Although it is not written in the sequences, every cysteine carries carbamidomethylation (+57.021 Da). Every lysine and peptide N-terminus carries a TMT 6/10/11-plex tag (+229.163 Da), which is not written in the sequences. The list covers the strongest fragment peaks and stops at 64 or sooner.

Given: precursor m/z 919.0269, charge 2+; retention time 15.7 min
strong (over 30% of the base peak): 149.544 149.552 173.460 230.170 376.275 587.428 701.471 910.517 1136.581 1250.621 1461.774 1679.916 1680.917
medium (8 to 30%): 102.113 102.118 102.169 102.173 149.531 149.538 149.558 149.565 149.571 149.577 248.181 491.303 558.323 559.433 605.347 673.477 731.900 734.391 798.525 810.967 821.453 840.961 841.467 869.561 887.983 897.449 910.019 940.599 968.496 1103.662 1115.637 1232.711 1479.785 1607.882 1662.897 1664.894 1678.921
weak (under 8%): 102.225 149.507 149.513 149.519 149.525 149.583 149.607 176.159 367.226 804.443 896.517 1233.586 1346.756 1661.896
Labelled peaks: 376.275 [y1]; 491.303 [y2]; 605.347 [y3]; 734.391 [y4]; 897.449 [y5]; 968.496 [y6]; 1136.581 [y8]; 1250.621 [y9]; 587.428 [b1]; 701.471 [b2]; 798.525 [b3]; 869.561 [b4]; 940.599 [b5]; 1103.662 [b6]; 1232.711 [b7]; 1346.756 [b8]; 1461.774 [b9]; 1233.586 [y9-NH3]; 559.433 [a1]; 673.477 [a2]; 910.019 [precursor-H2O 2+]; 910.517 [precursor-NH3 2+]; 230.170 [intact tag]
Top candidate: KNPAAYENDK [99%]
Mods: only the fixed ones
Precursor mass error: +2.3 ppm
Explained intensity: 48%
Cleavages seen: 9 of 9
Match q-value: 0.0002
Protein: Cytochrome b-c1 complex subunit 8 (UQCRQ, O14949)
Location: 73-82
Organism: Homo sapiens
Measured neutral mass: 1836.039 Da
Order not shown by the fragments: none

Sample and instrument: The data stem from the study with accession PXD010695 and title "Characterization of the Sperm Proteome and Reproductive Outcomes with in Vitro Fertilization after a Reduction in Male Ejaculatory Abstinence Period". Species: Homo sapiens. Protein cleavage by trypsin. Instrument used: Orbitrap Fusion. Fragmentation used: HCD.